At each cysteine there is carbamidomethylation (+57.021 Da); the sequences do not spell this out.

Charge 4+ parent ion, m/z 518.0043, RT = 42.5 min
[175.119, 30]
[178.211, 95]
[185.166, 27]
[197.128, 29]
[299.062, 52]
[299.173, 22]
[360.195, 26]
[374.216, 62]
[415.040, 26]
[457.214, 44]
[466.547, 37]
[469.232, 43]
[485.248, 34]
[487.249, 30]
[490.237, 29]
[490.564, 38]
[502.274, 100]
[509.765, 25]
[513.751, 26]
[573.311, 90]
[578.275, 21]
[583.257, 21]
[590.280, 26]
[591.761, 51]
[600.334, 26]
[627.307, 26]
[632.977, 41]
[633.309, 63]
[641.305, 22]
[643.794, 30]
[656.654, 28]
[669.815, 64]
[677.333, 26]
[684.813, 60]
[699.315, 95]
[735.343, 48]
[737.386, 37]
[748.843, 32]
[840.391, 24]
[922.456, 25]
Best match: TAKDALTSVQESQVAQQAR, carrying a calcium ion in place of two protons (+37.947 Da) at an undetermined site 90%
Matched peaks:
| m/z | ion |
|---|---|
| 502.274 | y4+ |
| 699.315 | b13++ |
| 573.311 | y5+ |
| 633.309 | y17+++ 13C |
| 374.216 | y3+ |
| 684.813 | y12++ |
| 591.761 | b11++ |
| 735.343 | y13++ |
| 469.232 | b5-H2O+ |
| 632.977 | y17+++ |
| 485.248 | y4-NH3+ |
| 748.843 | b14++ |
| 175.119 | y1+ |
| 487.249 | b5+ |
| 656.654 | y18+++ |
| 600.334 | b6+ |
| 513.751 | precursor-NH3++++ |
| 299.173 | int(QVA) |
| 641.305 | y11++ |
| 583.257 | b11-NH3++ |

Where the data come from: Sample organism: Macaca mulatta. Recorded for this sample: material: depleted plasma; health: cortical injury of primary motor cortex; time: 14 days after injury (before second infusion). Proteolysis was carried out with trypsin. Instrument: Orbitrap Fusion Lumos (fragmentation by HCD).